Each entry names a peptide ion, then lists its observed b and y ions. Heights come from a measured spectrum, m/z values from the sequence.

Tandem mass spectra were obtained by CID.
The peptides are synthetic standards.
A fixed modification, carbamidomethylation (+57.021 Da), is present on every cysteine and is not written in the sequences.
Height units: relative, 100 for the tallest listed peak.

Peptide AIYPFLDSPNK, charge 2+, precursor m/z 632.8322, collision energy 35
540.772 ... 100 (y9^2+)
917.473 ... 82 (y8)
1080.536 ... 21 (y9)
459.240 ... 18 (y8^2+)
348.192 ... 17 (b3)
445.241 ... 8 (y4)
820.420 ... 6 (y7)
560.267 ... 5 (y5)
705.397 ... 4 (b6)
185.128 ... 2 (b2)
358.208 ... 2 (y3)
592.313 ... 2 (b5)
673.352 ... 2 (y6)
261.156 ... 1 (y2)
907.456 ... 1 (b8)
1118.552 ... 1 (b10)

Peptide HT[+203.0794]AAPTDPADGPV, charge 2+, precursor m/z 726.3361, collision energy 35
555.277 ... 100 (y6)
897.395 ... 88 (b7)
868.405 ... 73 (y9)
584.267 ... 52 (b4)
1237.533 ... 39 (b11)
1180.512 ... 38 (b10)
670.304 ... 24 (y7)
1065.485 ... 23 (b9)
782.368 ... 19 (b6)
272.160 ... 15 (y3)
215.139 ... 9 (y2)
387.187 ... 9 (y4)
939.442 ... 7 (y10)
513.230 ... 3 (b3)
619.270 ... 3 (b11^2+)
667.797 ... 3 (b12^2+)
442.193 ... 2 (b2)
681.320 ... 1 (b5)
994.448 ... 1 (b8)

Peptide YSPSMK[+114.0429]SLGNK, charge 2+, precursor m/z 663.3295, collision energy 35
538.282 ... 100 (y9^2+)
581.798 ... 6 (y10^2+)
1075.556 ... 5 (y9)
518.293 ... 4 (y5)
760.431 ... 3 (y6)
318.177 ... 2 (y3)
431.261 ... 2 (y4)
533.255 ... 2 (b9^2+)
808.366 ... 2 (b6)
891.472 ... 2 (y7)
978.504 ... 2 (y8)
1008.482 ... 2 (b8)
590.277 ... 1 (b10^2+)
895.398 ... 1 (b7)
1065.503 ... 1 (b9)
1179.546 ... 1 (b10)